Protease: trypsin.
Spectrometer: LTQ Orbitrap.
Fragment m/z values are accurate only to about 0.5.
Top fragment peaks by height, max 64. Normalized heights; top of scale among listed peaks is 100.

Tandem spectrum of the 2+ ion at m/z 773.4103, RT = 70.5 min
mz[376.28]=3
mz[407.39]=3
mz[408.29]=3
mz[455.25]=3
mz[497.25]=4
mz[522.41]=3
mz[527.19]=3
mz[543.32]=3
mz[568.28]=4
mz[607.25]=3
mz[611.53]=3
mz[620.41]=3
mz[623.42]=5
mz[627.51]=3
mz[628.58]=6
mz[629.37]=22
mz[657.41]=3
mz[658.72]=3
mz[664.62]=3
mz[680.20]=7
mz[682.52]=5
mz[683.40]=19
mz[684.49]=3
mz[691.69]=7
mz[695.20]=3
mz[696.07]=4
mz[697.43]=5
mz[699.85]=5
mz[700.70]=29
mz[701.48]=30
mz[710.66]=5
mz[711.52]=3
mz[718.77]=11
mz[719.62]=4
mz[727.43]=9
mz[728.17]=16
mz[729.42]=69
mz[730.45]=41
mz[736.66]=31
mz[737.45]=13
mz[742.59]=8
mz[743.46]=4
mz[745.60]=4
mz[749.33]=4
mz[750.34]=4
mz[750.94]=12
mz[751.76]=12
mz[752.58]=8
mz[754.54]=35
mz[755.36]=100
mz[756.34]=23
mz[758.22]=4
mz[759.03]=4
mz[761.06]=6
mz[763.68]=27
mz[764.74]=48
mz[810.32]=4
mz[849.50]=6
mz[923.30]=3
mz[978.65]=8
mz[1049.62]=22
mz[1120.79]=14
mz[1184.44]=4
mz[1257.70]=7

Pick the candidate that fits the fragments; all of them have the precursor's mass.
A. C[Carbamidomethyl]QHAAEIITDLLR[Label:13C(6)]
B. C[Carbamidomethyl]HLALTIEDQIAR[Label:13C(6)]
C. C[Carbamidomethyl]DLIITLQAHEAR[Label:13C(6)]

It is A, C[Carbamidomethyl]QHAAEIITDLLR[Label:13C(6)]. b and y ions matched in the spectrum: 16 for A, 5 for B and 2 for C.

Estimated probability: 99%
Fragment matches:
407.39: y3
522.41: y4
623.42: y5
736.66: y6
849.50: y7
978.65: y8
1049.62: y9
1120.79: y10
1257.70: y11
629.37: y11^2
497.25: b4
568.28: b5
697.43: b6
810.32: b7
683.40: b12^2
680.20: b6-17
764.74: p-18^2